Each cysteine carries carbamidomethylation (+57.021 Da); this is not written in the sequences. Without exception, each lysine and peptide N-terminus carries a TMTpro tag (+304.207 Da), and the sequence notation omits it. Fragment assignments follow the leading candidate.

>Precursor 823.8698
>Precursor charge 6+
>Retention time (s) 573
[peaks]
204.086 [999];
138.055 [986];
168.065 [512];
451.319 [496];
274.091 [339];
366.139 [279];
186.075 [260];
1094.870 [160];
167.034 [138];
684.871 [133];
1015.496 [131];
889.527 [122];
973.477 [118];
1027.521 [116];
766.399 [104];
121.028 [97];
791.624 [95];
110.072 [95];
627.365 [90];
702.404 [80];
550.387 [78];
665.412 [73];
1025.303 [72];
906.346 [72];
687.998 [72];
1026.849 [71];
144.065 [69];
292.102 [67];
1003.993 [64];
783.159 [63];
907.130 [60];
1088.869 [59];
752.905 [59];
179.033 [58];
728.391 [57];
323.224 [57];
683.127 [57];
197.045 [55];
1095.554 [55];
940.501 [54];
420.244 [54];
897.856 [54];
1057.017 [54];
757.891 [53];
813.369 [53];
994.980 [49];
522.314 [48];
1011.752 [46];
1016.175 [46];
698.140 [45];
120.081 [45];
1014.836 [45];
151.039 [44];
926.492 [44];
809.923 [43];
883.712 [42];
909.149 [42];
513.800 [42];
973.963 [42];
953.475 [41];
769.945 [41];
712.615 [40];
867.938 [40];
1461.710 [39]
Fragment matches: none
Candidate peptides: none found

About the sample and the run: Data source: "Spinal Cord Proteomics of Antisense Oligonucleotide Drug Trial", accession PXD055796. Organism: Homo sapiens. Recorded for this sample: run type: fraction series; material: spinal cord tissue; extract: high-pH reversed-phase peptide fraction; fraction: 60. Proteolysis was carried out with trypsin. Fragment spectra were generated by HCD and measured on Orbitrap Astral.